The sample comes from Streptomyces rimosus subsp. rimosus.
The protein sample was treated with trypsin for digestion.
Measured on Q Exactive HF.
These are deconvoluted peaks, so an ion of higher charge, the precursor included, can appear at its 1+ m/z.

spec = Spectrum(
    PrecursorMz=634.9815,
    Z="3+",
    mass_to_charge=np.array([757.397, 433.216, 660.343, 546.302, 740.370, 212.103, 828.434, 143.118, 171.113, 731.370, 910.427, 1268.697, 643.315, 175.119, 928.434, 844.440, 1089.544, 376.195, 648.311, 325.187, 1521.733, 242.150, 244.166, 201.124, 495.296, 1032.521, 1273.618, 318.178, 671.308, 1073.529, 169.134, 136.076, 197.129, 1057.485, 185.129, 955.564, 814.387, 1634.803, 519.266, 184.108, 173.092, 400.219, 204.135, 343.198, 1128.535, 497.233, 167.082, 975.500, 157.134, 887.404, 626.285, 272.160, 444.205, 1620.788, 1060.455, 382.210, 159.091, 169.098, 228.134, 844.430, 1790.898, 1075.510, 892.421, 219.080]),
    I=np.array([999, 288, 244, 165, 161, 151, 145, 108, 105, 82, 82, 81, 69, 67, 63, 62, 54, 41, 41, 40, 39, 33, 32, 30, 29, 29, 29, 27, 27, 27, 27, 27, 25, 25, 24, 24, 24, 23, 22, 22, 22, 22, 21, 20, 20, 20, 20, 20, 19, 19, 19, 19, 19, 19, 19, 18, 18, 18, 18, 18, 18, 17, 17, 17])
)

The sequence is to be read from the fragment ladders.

With a charge of 3+, the precursor at m/z 634.9815 amounts to 1901.923 Da as a neutral molecule.

y ions in order from the C-terminus, measured from water plus a proton (19.018):
y1 175.119: +156.101 = R
y3 376.195: +201.076 = a gap that could be N + S
y4 433.216: +57.021 = G
y5 546.302: +113.086 = L/I
y6 660.343: +114.041 = N
y7 757.397: +97.054 = P
y8 828.434: +71.037 = A
y9 975.500: +147.066 = F
y10 1032.521: +57.021 = G
y11 1089.544: +57.023 = G
Difference between MH+ and the last y ion: 813.39 = a gap, not read here

The b ions, taken from the N-terminus, build up from a proton (1.007):
b2 171.113: +170.106 = a gap that could be A + V, or G + L/I
b3 242.150: +71.037 = A
b4 343.198: +101.048 = T
b5 400.219: +57.021 = G
b 928.434: +528.215 = a gap, not read here
b 1075.510: +147.076 = F

Given the precursor mass, the b ion at 400.219 and the y ion at 1089.544 break bonds that are 414.17 apart: a gap, not read here

What the steps support is <170.106>ATG<414.17>GGFAPNLG<201.076>R; they leave the rest open. Read L as L or I.

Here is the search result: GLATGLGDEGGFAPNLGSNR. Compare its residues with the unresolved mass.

170.106: GL, 170.106 by calculation
414.17: LGDE, 414.175 by calculation
201.076: SN, 201.075 by calculation
Calculated mass 1901.923 Da; observed 1901.923 Da.

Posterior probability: 0.99
Assignments: 143.12 a2, 157.13 internal-LA-CO, 169.10 internal-AP, 171.11 b2, 173.09 internal-AT, 175.12 y1, 184.11 internal-PN-CO, 185.13 internal-LA, 212.10 internal-PN, 228.13 internal-NL, 242.15 b3, 272.16 internal-TGL, 325.19 b4-H2O, 343.20 b4, 376.20 y3, 382.21 b5-H2O, 400.22 b5, 433.22 y4, 495.30 b6-H2O, 546.30 y5, 643.32 y6-NH3, 660.34 y6, 740.37 y7-NH3, 757.40 y7, 828.43 y8, 910.43 b11-H2O, 928.43 b11, 975.50 y9, 1032.52 y10, 1075.51 b12, 1089.54 y11, 1128.54 b13-H2O